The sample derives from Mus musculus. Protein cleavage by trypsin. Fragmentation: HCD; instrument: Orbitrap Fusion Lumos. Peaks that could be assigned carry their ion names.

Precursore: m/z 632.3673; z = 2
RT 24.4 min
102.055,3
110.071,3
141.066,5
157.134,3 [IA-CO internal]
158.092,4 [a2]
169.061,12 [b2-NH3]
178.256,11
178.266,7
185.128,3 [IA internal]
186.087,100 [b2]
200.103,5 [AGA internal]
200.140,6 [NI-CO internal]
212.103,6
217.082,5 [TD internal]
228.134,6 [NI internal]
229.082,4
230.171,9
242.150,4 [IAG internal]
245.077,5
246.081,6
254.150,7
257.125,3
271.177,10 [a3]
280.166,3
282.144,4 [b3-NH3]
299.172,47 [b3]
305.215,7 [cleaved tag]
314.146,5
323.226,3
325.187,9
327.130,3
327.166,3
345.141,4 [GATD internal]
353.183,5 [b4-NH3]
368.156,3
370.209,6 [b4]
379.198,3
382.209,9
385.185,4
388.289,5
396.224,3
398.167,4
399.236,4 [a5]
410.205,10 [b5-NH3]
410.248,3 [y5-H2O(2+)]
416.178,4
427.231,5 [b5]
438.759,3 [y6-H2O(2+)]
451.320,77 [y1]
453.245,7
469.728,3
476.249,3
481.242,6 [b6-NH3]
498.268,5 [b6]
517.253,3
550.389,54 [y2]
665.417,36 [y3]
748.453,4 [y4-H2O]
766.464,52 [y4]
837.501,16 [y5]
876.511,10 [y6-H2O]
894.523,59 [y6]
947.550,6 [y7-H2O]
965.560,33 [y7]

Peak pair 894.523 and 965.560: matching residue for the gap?
Here the gap is 71.037, a match for alanine (A) with its residue mass of 71.037.

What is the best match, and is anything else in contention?
ANIAGATDVK[TMTpro] - very strong

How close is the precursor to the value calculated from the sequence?
Against the calculated m/z of 632.3650, the error is +3.6 ppm.

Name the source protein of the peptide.
Titin (Ttn, A2ASS6), residues 34849 to 34858.

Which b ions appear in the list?
b2, b3, b4, b5 and b6.

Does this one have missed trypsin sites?
None.